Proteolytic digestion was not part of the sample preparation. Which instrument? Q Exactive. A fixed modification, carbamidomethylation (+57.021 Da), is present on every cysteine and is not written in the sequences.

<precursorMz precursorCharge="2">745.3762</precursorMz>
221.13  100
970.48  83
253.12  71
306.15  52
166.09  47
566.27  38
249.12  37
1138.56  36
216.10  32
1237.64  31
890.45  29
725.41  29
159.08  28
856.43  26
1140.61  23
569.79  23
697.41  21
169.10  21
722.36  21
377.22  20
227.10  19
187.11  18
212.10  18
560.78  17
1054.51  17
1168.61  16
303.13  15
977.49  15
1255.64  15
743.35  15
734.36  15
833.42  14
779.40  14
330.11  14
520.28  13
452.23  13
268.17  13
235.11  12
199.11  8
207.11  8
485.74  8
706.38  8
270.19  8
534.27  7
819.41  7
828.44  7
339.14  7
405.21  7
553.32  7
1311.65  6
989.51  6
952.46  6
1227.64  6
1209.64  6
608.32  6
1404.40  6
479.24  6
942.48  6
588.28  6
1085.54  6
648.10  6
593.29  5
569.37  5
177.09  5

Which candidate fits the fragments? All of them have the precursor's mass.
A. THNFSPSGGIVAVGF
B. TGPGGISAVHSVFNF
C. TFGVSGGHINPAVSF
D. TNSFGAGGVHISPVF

Pick C, TFGVSGGHINPAVSF. How many b and y ions match? 1 for A, 2 for B, 15 for C and 3 for D.

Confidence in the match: 99%
Annotation: y1 at 166.09, y2 at 253.12, y5 at 520.28, y11 at 1085.54, b2 at 249.12, b3 at 306.15, b4 at 405.21, b8 at 743.35, b9 at 856.43, b10 at 970.48, b10^2 at 485.74, b11^2 at 534.27, b12 at 1138.56, b12^2 at 569.79, b13 at 1237.64, y2-18 at 235.11, b7-18 at 588.28, b10-18 at 952.46, b12-18^2 at 560.78, a2 at 221.13, a4 at 377.22, a9 at 828.44, a10 at 942.48, a13 at 1209.64, internal PA at 169.10, internal VS at 187.11, internal NP at 212.10, internal PAV at 268.17, internal SGGH at 339.14